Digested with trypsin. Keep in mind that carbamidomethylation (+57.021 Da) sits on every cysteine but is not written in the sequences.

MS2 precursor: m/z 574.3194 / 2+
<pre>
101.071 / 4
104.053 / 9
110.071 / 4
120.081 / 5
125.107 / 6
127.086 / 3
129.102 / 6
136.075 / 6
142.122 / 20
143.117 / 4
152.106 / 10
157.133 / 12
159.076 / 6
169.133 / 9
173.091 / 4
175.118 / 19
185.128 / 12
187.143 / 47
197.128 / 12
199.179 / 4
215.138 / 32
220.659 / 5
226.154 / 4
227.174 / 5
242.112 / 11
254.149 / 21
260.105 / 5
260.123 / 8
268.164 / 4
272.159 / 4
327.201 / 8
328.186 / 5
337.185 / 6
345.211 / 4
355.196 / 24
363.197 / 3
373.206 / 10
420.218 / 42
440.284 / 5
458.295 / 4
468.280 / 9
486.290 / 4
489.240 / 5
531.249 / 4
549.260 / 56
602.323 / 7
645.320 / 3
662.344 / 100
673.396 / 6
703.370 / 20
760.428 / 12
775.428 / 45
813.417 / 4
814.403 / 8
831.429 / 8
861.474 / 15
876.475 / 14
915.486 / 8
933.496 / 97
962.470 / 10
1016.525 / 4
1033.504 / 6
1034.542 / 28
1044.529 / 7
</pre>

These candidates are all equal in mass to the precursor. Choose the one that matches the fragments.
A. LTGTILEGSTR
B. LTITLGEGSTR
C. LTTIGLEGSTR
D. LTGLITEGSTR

Choice A, LTGTILEGSTR.

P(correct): 0.99
Annotated peaks:
| m/z | ion |
|---|---|
| 175.118 | y1 |
| 363.197 | y3 |
| 420.218 | y4 |
| 549.260 | y5 |
| 662.344 | y6 |
| 775.428 | y7 |
| 876.475 | y8 |
| 933.496 | y9 |
| 1034.542 | y10 |
| 215.138 | b2 |
| 272.159 | b3 |
| 373.206 | b4 |
| 486.290 | b5 |
| 531.249 | y5-H2O |
| 645.320 | y6-NH3 |
| 915.486 | y9-H2O |
| 1016.525 | y10-H2O |
| 197.128 | b2-H2O |
| 254.149 | b3-H2O |
| 355.196 | b4-H2O |
| 468.280 | b5-H2O |
| 187.143 | a2 |
| 345.211 | a4 |
| 458.295 | a5 |
| 159.076 | internal TG |
| 199.179 | internal IL-CO |
| 227.174 | internal IL |
| 242.112 | internal TGT-H2O |
| 260.123 | internal TGT |